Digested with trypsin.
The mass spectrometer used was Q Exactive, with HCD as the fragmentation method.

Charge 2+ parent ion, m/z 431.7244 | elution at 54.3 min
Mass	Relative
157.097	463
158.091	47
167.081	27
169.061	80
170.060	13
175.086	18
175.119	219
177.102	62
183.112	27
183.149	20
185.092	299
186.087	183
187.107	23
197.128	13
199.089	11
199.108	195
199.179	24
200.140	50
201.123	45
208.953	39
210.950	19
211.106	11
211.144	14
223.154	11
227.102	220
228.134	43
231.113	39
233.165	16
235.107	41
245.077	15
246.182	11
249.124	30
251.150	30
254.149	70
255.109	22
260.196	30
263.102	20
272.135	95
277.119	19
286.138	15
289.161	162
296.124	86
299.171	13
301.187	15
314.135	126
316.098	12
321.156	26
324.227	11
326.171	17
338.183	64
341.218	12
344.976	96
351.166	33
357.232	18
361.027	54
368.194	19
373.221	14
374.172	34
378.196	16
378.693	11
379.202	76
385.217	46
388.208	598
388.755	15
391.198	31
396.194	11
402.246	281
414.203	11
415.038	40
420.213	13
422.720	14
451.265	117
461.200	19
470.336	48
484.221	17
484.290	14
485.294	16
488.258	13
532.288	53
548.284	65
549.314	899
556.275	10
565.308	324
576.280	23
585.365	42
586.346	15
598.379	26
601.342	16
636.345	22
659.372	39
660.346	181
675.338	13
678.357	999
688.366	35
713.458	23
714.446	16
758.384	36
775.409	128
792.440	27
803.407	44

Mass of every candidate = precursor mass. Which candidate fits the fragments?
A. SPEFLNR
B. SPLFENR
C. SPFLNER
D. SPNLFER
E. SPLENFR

(A)
Matching the b and y ions to the spectrum gives 10 for A, 6 for B, 5 for C, 5 for D and 5 for E.

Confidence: 99%
Assigned peaks:
157.097,a2
158.091,y1-NH3
167.081,b2-H2O
175.119,y1
185.092,b2
199.108,int PE-CO
200.140,int LN-CO
227.102,int PE
228.134,int LN
249.124,int EF-CO
272.135,y2-NH3
277.119,int EF
286.138,a3
289.161,y2
296.124,b3-H2O
314.135,b3
374.172,int PEF
379.202,y6-H2O 2+
385.217,y3-NH3
388.208,y6 2+
402.246,y3
422.720,p-H2O 2+
461.200,b4
532.288,y4-NH3
549.314,y4
556.275,b5-H2O
660.346,y5-H2O
678.357,y5
758.384,y6-NH3
775.409,y6